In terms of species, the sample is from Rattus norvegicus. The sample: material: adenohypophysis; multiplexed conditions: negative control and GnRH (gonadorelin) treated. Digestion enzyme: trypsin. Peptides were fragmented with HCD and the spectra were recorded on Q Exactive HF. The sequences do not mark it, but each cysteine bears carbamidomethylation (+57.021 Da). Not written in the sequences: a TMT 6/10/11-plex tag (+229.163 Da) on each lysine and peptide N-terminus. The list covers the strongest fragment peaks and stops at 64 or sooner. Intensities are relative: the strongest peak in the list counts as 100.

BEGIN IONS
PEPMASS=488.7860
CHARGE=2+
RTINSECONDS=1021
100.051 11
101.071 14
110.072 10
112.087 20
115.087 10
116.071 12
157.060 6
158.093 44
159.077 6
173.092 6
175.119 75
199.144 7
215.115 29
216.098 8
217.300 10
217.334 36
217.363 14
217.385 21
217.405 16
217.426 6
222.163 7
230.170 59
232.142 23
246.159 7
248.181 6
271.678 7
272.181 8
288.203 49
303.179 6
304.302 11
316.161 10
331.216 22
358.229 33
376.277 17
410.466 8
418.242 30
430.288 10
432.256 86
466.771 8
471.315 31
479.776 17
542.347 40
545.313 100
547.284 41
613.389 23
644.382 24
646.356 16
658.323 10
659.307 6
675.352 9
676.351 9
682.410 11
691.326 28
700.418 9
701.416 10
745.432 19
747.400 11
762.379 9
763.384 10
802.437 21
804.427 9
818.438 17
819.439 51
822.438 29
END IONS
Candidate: TVDVTGR
ID confidence: 0.98
Modified residues: only the fixed ones; Elemental formula: C38[13C]4H74N11[15N]O14; Backbone bonds with an ion: 6 of 6; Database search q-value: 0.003; Neutral mass: 975.557 Da; Specificity: one end was not made by the enzyme; Residues whose order the peaks leave open: none
Peak labels: 112.087 R-NH3 immonium, 158.093 y1-NH3, 159.077 int TG, 175.119 y1, 215.115 y2-NH3, 230.170 whole tag, 232.142 y2, 316.161 y3-NH3, 331.216 b1, 430.288 b2, 432.256 y4, 479.776 parent-H2O 2+, 545.313 b3, 547.284 y5, 644.382 b4, 646.356 y6, 745.432 b5